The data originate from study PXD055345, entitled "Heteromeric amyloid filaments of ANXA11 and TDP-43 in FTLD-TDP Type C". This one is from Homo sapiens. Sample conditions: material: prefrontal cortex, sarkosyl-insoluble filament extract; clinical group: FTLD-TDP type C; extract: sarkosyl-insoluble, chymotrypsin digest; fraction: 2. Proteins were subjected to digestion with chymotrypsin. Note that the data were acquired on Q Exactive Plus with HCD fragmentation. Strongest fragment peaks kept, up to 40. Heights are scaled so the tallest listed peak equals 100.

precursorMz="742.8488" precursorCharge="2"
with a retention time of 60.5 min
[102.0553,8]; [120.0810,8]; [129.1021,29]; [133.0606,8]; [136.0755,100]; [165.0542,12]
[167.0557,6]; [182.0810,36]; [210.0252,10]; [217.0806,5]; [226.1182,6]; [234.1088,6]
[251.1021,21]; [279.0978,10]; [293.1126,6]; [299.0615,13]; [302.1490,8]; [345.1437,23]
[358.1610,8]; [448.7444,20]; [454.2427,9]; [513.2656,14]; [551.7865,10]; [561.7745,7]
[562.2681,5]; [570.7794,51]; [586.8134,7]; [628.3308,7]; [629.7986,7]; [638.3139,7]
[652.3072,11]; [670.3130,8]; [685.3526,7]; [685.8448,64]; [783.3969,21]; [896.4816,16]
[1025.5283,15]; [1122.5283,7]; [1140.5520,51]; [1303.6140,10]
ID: KSTHSELLEDYY
Match confidence: secure
Modifications: none
Chemical formula: C66H97N15O24
Calculated mass: 1483.6831 Da
Precursor error: -0.0 ppm
Share of listed intensity explained: 66%
Cleavages seen: 7 of 11
From protein: ATP-binding cassette sub-family D member 3 (ABCD3, P28288)
Location: 347-358
Protein's organism: Homo sapiens
Precursor neutral mass: 1483.683 Da
Interpreted peaks: 182.0810: y1; 345.1437: y2; 454.2427: b4; 670.3130: b6; 783.3969: b7; 896.4816: b8; 448.7444: b8++; 1025.5283: b9; 513.2656: b9++; 1140.5520: b10; 570.7794: b10++; 1303.6140: b11; 652.3072: b11++; 561.7745: b10-H2O++; 562.2681: b10-NH3++; 217.0806: internal-SE; 251.1021: internal-DY-CO; 279.0978: internal-DY; 358.1610: internal-LED; 102.0553: Imm-E; 136.0755: Imm-Y